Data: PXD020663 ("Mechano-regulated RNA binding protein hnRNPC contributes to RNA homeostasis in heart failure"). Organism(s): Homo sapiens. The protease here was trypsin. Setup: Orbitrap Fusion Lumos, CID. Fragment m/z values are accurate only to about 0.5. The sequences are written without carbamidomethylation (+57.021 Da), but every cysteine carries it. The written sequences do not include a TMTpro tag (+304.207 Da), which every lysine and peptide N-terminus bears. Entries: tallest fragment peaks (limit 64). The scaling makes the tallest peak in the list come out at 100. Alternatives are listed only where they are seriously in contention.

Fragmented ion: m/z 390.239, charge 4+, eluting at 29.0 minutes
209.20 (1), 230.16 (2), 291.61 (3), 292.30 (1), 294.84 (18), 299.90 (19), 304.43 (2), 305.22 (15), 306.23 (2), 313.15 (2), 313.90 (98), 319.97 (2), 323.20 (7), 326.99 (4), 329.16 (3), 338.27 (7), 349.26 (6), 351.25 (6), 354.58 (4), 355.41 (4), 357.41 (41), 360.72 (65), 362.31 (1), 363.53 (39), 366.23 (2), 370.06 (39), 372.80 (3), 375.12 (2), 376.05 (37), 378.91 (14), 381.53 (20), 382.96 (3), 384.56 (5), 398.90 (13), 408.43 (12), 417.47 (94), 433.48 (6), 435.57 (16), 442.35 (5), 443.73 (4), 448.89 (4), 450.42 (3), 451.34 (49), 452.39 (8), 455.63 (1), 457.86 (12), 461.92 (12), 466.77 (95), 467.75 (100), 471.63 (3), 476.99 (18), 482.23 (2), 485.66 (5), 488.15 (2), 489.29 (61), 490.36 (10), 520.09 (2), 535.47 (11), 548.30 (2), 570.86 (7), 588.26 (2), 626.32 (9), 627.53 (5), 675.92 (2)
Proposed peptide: LAHVASSHK (0.99)
Modified residues: only the fixed ones; Bond coverage: 8 of 8; Protein: Myosin-10 (MYH10, P35580); Position in protein: 195-203; Measured neutral mass: 1556.927 Da
Interpreted peaks:
- y1 +K, 451.34
- y2 +H, 588.26
- y2^2, 294.84
- y5^2 +ASS, 417.47
- y6^2 +V, 466.77
- y7^2 +H, 535.47
- y7^3, 357.41
- y8^2 +A, 570.86
- b2 +LA, 489.29
- b3 +H, 626.32
- b3^2, 313.90
- b4^2 +V, 363.53
- b5^2 +A, 398.90
- b6^2 +S, 442.35
- b8^3 +SH, 370.06
- y5-H2O^2, 408.43
- y6-H2O^2, 457.86
- b7-H2O^2, 476.99
- y1 isotope, 452.39
- b2 isotope, 490.36